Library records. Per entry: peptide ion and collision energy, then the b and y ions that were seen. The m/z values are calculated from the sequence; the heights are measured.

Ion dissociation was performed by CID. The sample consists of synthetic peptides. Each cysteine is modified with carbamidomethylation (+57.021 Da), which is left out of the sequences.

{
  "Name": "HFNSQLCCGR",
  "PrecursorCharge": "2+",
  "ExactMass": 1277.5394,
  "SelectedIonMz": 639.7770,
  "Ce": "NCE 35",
  "data": [[232.140, 1, "y2"], [285.135, 37, "b2"], [392.171, 6, "y3"], [399.178, 3, "b3"], [440.692, 7, "y7 2+"], [486.210, 8, "b4"], [497.713, 3, "y8 2+"], [524.210, 2, "b8 2+"], [552.202, 21, "y4"], [571.247, 8, "y9 2+"], [614.268, 7, "b5"], [665.286, 18, "y5"], [727.352, 8, "b6"], [793.344, 9, "y6"], [880.376, 38, "y7"], [887.383, 5, "b7"], [994.419, 100, "y8"], [1047.413, 2, "b8"], [1104.435, 2, "b9"], [1141.488, 33, "y9"]]
}

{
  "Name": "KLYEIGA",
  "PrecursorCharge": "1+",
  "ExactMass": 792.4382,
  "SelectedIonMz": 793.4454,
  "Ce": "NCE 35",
  "data": [[242.186, 1, "b2"], [260.160, 3, "y3"], [405.250, 6, "b3"], [534.292, 19, "b4"], [552.266, 6, "y5"], [647.376, 100, "b5"], [665.350, 2, "y6"], [704.398, 22, "b6"]]
}

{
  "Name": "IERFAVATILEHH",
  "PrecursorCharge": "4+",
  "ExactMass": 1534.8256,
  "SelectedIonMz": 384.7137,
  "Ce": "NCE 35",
  "data": [[156.077, 10, "y1"], [211.593, 1, "y3 2+"], [243.134, 4, "b2"], [250.470, 2, "y6 3+"], [268.135, 22, "y4 2+"], [273.655, 2, "b4 2+"], [274.149, 1, "y7 3+"], [293.136, 3, "y2"], [307.171, 8, "y8 3+"], [309.174, 5, "b5 2+"], [324.677, 6, "y5 2+"], [330.850, 1, "y9 3+"], [358.708, 5, "b6 2+"], [375.201, 7, "y6 2+"], [394.227, 2, "b7 2+"], [399.235, 2, "b3"], [410.719, 18, "y7 2+"], [422.178, 31, "y3"], [431.907, 24, "y11 3+"], [444.751, 13, "b8 2+"], [460.253, 17, "y8 2+"], [474.921, 100, "y12 3+"], [495.772, 3, "y9 2+"], [501.293, 7, "b9 2+"], [535.262, 34, "y4"], [546.303, 1, "b4"], [557.835, 2, "b10 2+"], [569.306, 1, "y10 2+"], [617.341, 5, "b5"], [648.346, 4, "y5"], [716.409, 2, "b6"], [749.394, 2, "y6"], [787.446, 2, "b7"], [888.494, 6, "b8"]]
}

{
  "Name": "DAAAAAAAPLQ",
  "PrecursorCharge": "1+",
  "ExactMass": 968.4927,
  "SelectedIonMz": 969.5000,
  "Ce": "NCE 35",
  "data": [[329.146, 1, "b4"], [357.213, 9, "y3"], [400.183, 4, "b5"], [428.250, 11, "y4"], [471.220, 6, "b6"], [499.287, 4, "y5"], [542.257, 24, "b7"], [570.325, 3, "y6"], [613.294, 100, "b8"], [641.362, 3, "y7"], [710.347, 3, "b9"], [712.399, 1, "y8"], [783.436, 1, "y9"], [823.431, 21, "b10"], [854.473, 1, "y10"]]
}

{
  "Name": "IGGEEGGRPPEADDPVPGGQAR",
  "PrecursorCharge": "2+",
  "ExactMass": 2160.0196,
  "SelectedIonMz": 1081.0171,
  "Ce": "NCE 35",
  "data": [[585.310, 3, "y6"], [756.363, 6, "b8"], [781.432, 100, "y8"], [838.411, 6, "y17 2+"], [896.458, 15, "y9"], [902.932, 4, "y18 2+"], [995.964, 1, "y20 2+"], [1024.475, 2, "y21 2+"], [1265.576, 22, "b13"], [1380.603, 73, "b14"], [1405.671, 6, "y14"], [1576.724, 3, "b16"]]
}

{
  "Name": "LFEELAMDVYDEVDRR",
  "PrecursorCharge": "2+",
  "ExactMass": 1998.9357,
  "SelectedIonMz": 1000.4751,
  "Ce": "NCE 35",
  "data": [[331.220, 53, "y2"], [446.247, 12, "y3"], [519.245, 12, "b4"], [526.262, 41, "y8 2+"], [545.315, 12, "y4"], [632.329, 18, "b5"], [649.296, 12, "y10 2+"], [674.358, 82, "y5"], [684.814, 29, "y11 2+"], [703.366, 47, "b6"], [741.356, 94, "y12 2+"], [789.385, 12, "y6"], [805.878, 59, "y13 2+"], [834.407, 35, "b7"], [870.399, 29, "y14 2+"], [913.419, 35, "b15 2+"], [943.933, 18, "y15 2+"], [949.434, 71, "b8"], [952.448, 18, "y7"], [1048.502, 35, "b9"], [1051.517, 100, "y8"], [1166.544, 18, "y9"], [1211.565, 18, "b10"], [1297.584, 6, "y10"], [1326.592, 29, "b11"], [1368.621, 12, "y11"], [1455.635, 6, "b12"], [1554.703, 6, "b13"], [1669.730, 12, "b14"], [1825.831, 24, "b15"]]
}

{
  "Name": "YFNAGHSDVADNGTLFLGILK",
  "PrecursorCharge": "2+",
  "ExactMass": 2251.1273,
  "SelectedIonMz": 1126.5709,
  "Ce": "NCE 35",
  "data": [[373.281, 5, "y3"], [425.182, 3, "b3"], [430.302, 16, "y4"], [496.219, 7, "b4"], [531.736, 1, "b10 2+"], [538.329, 2, "y10 2+"], [543.386, 19, "y5"], [553.241, 7, "b5"], [589.249, 3, "b11 2+"], [595.843, 4, "y11 2+"], [646.271, 5, "b12 2+"], [680.895, 6, "y13 2+"], [690.299, 56, "b6"], [725.305, 5, "b14 2+"], [738.409, 3, "y14 2+"], [777.331, 18, "b7"], [781.925, 13, "y15 2+"], [803.539, 11, "y7"], [850.454, 17, "y16 2+"], [855.381, 11, "b16 2+"], [878.965, 20, "y17 2+"], [892.358, 40, "b8"], [904.587, 15, "y8"], [911.923, 13, "b17 2+"], [914.484, 21, "y18 2+"], [940.434, 24, "b18 2+"], [961.608, 31, "y9"], [971.505, 50, "y19 2+"], [991.427, 57, "b9"], [996.976, 18, "b19 2+"], [1045.039, 26, "y20 2+"], [1053.518, 9, "b20 2+"], [1062.464, 61, "b10"], [1075.651, 94, "y10"], [1177.491, 60, "b11"], [1190.678, 46, "y11"], [1261.715, 69, "y12"], [1291.534, 20, "b12"], [1348.555, 6, "b13"], [1360.783, 36, "y13"], [1449.603, 6, "b14"], [1475.810, 43, "y14"], [1562.842, 100, "y15"], [1699.901, 15, "y16"], [1709.755, 14, "b16"], [1756.923, 12, "y17"], [1822.839, 14, "b17"], [1827.960, 3, "y18"], [1879.861, 3, "b18"], [1992.945, 7, "b19"]]
}

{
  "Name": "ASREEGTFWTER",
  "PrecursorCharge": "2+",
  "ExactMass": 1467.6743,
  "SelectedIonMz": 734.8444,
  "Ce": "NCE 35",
  "data": [[304.162, 4, "y2"], [315.178, 13, "b3"], [366.170, 2, "b7 2+"], [405.209, 10, "y3"], [439.704, 4, "b8 2+"], [444.220, 15, "b4"], [448.717, 2, "y7 2+"], [513.238, 5, "y8 2+"], [532.743, 4, "b9 2+"], [573.263, 53, "b5"], [577.759, 5, "y9 2+"], [583.267, 2, "b10 2+"], [591.289, 25, "y4"], [630.284, 4, "b6"], [647.789, 21, "b11 2+"], [655.810, 14, "y10 2+"], [699.326, 10, "y11 2+"], [738.357, 2, "y5"], [839.405, 12, "y6"], [878.400, 53, "b8"], [896.426, 100, "y7"], [1025.469, 31, "y8"], [1064.480, 32, "b9"], [1154.511, 44, "y9"], [1165.527, 12, "b10"], [1294.570, 61, "b11"]]
}

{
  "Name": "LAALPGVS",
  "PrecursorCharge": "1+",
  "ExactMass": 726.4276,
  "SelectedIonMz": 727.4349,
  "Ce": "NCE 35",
  "data": [[256.166, 1, "b3"], [359.193, 90, "y4"], [369.250, 4, "b4"], [466.302, 2, "b5"], [472.277, 8, "y5"], [523.324, 4, "b6"], [543.314, 2, "y6"], [614.351, 2, "y7"], [622.392, 100, "b7"]]
}

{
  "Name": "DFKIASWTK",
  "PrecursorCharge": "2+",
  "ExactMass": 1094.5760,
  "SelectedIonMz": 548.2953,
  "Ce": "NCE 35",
  "data": [[248.160, 2, "y2"], [263.103, 2, "b2"], [391.198, 4, "b3"], [417.248, 31, "y7 2+"], [434.240, 2, "y3"], [490.782, 100, "y8 2+"], [504.282, 16, "b4"], [521.272, 11, "y4"], [575.319, 5, "b5"], [592.309, 43, "y5"], [662.351, 1, "b6"], [705.393, 60, "y6"], [833.488, 13, "y7"], [848.430, 2, "b7"], [949.478, 2, "b8"]]
}

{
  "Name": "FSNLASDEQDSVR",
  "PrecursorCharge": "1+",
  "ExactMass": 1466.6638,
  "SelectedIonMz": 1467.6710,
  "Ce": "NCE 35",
  "data": [[476.246, 3, "y4"], [533.272, 2, "b5"], [604.305, 18, "y5"], [733.348, 100, "y6"], [735.331, 2, "b7"], [848.374, 5, "y7"], [935.406, 7, "y8"], [992.432, 1, "b9"], [1006.444, 9, "y9"], [1107.459, 2, "b10"], [1119.528, 11, "y10"], [1194.491, 1, "b11"], [1233.571, 13, "y11"], [1293.559, 2, "b12"], [1320.603, 3, "y12"]]
}

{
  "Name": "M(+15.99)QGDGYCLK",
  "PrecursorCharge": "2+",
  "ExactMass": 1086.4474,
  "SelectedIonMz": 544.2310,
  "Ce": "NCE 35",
  "data": [[260.197, 9, "y2"], [276.101, 23, "b2"], [333.123, 5, "b3"], [406.684, 1, "y7 2+"], [420.228, 24, "y3"], [448.150, 14, "b4"], [505.171, 4, "b5"], [583.291, 9, "y4"], [640.312, 28, "y5"], [668.234, 6, "b6"], [755.339, 18, "y6"], [812.361, 100, "y7"], [828.265, 5, "b7"], [940.419, 7, "y8"], [941.349, 14, "b8"]]
}

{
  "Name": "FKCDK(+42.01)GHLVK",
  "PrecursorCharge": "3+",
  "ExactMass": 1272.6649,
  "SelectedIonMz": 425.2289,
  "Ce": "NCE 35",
  "data": [[147.113, 7, "y1"], [246.181, 8, "y2"], [248.666, 2, "y4 2+"], [276.171, 18, "b2"], [277.176, 3, "y5 2+"], [359.265, 8, "y3"], [361.171, 2, "b5 2+"], [362.229, 42, "y6 2+"], [389.681, 1, "b6 2+"], [419.743, 39, "y7 2+"], [436.201, 2, "b3"], [458.211, 14, "b7 2+"], [496.324, 6, "y4"], [499.758, 100, "y8 2+"], [514.753, 24, "b8 2+"], [551.228, 19, "b4"], [553.346, 13, "y5"], [563.805, 60, "y9 2+"], [564.287, 23, "b9 2+"], [721.334, 1, "b5"], [723.451, 4, "y6"], [778.355, 1, "b6"], [838.478, 1, "y7"], [915.414, 1, "b7"]]
}